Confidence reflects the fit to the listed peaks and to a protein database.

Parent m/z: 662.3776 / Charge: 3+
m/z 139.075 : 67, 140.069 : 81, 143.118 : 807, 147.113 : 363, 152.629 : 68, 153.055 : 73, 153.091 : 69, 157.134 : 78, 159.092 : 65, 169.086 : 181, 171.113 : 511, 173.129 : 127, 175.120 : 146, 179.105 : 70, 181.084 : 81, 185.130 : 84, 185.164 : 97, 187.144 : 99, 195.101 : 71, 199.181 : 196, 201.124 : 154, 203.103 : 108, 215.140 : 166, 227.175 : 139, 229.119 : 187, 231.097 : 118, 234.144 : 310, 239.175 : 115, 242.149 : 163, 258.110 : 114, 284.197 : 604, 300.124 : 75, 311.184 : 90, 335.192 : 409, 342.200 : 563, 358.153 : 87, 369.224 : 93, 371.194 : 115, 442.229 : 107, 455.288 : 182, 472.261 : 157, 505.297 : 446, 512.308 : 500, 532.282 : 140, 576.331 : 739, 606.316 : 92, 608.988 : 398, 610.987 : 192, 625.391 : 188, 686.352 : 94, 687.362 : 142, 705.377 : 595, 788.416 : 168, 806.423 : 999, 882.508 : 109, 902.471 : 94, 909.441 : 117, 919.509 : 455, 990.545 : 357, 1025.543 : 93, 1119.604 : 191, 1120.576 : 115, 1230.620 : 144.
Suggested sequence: AVILDLLQEALTEAGLTSK
Confidence: near certain, 99%
Chemical formula: C88H153N21O30 | Calculated monoisotopic mass: 1984.1092 Da | Precursor error: +0.9 ppm | Bond coverage: 13 of 18 | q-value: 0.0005 | Protein match: N(6)-L-threonylcarbamoyladenine synthase (Osgep, A0A0R4J1Y3) | Location: 51-69 | Observed mass: 1984.111 Da | Order taken from the database: A1-V2, L4-D5, L7-E9, G15-L16
Assigned peaks:
m/z 139.075 : 67 "n/a", 140.069 : 81 "n/a", 143.118 : 807 "a2", 147.113 : 363 "y1", 152.629 : 68 "n/a", 153.055 : 73 "n/a", 153.091 : 69 "n/a", 157.134 : 78 "int(AL-CO)", 159.092 : 65 "y3-H2O²⁺", 169.086 : 181 "n/a", 171.113 : 511 "b2", 173.129 : 127 "n/a", 175.120 : 146 "n/a", 179.105 : 70 "n/a", 181.084 : 81 "n/a", 185.130 : 84 "int(AL)", 185.164 : 97 "n/a", 187.144 : 99 "int(LT-CO)", 195.101 : 71 "n/a", 199.181 : 196 "int(IL-CO)", 201.124 : 154 "int(LD-CO)", 203.103 : 108 "int(TE-CO)", 215.140 : 166 "int(LT)", 227.175 : 139 "int(IL)", 229.119 : 187 "int(LD)", 231.097 : 118 "int(TE)", 234.144 : 310 "y2", 239.175 : 115 "n/a", 242.149 : 163 "int(LQ)", 258.110 : 114 "int(QE)", 284.197 : 604 "b3", 300.124 : 75 "n/a", 311.184 : 90 "n/a", 335.192 : 409 "y3", 342.200 : 563 "int(ILD)", 358.153 : 87 "n/a", 369.224 : 93 "n/a", 371.194 : 115 "int(LQE)", 442.229 : 107 "int(LQEA)", 455.288 : 182 "int(ILDL)", 472.261 : 157 "n/a", 505.297 : 446 "y5", 512.308 : 500 "b5", 532.282 : 140 "n/a", 576.331 : 739 "y6", 606.316 : 92 "n/a", 608.988 : 398 "n/a", 610.987 : 192 "n/a", 625.391 : 188 "b6", 686.352 : 94 "n/a", 687.362 : 142 "y7-H2O", 705.377 : 595 "y7", 788.416 : 168 "y8-H2O", 806.423 : 999 "y8", 882.508 : 109 "n/a", 902.471 : 94 "n/a", 909.441 : 117 "n/a", 919.509 : 455 "y9", 990.545 : 357 "y10", 1025.543 : 93 "n/a", 1119.604 : 191 "n/a", 1120.576 : 115 "n/a", 1230.620 : 144 "y12-NH3".

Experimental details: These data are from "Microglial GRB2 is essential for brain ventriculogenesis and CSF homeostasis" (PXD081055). The specimen is from Mus musculus. Proteins were cut into peptides with trypsin. Setup: Q Exactive Plus, HCD.